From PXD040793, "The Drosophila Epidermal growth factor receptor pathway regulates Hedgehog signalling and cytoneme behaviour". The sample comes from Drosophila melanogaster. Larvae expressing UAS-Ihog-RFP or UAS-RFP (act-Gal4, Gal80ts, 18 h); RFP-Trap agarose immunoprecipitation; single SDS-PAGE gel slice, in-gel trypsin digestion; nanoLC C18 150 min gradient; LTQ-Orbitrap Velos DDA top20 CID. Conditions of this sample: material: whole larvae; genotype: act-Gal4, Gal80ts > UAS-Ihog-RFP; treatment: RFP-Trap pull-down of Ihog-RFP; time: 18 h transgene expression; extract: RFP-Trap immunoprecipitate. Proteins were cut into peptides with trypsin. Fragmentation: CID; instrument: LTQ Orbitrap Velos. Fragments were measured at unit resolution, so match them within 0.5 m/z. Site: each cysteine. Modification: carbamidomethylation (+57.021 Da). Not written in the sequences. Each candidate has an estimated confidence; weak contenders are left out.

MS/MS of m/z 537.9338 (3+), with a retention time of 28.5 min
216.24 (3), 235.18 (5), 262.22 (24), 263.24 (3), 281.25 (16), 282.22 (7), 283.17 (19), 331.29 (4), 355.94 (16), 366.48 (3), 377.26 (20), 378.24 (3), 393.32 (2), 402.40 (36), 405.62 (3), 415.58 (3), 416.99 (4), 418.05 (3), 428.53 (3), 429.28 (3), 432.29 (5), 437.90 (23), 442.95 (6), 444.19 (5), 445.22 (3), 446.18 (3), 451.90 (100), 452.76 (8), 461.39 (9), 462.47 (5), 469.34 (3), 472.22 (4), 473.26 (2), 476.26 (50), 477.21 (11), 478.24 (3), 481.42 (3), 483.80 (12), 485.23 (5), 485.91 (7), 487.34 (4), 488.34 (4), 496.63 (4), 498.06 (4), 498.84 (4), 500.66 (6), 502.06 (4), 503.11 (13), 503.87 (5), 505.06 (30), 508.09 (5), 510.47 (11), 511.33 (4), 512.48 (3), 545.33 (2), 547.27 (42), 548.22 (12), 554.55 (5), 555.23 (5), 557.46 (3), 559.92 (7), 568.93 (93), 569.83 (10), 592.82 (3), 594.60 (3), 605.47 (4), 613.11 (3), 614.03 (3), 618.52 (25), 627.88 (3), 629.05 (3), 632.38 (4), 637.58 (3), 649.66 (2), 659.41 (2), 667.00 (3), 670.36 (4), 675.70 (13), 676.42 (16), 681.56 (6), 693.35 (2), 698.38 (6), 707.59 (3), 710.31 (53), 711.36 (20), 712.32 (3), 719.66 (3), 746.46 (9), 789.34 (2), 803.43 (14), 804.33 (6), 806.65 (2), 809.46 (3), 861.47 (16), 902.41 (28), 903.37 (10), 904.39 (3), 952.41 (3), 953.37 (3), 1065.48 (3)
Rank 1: LHHGVSGDVYAVDSR (0.99)
Modifications: none | Formula: C69H106N22O23 | Monoisotopic mass: 1610.7801 Da | Intensity explained: 57% | Protein: Protein Skeletor, isoforms B/C (Skel, Q9VGY6) | Residues: 43-57 | Taxon: Drosophila melanogaster | Precursor neutral mass: 1610.780 Da | Order not shown by the fragments: L1-D8, S14-R15
Fragment annotation: 262.22 (y2), 355.94 (y6^2+ or b10^3+), 377.26 (y3), 378.24 (y3 isotope), 402.40 (b8^2+), 451.90 (b9^2+), 476.26 (y4), 477.21 (y4 isotope), 547.27 (y5), 548.22 (y5 isotope), 568.93 (b11^2+), 618.52 (b12^2+), 675.70 (b13^2+), 693.35 (y6-17), 710.31 (y6), 711.36 (y6 isotope), 803.43 (b8), 804.33 (b8 isotope), 809.46 (y7), 902.41 (b9), 903.37 (b9 isotope), 1065.48 (b10)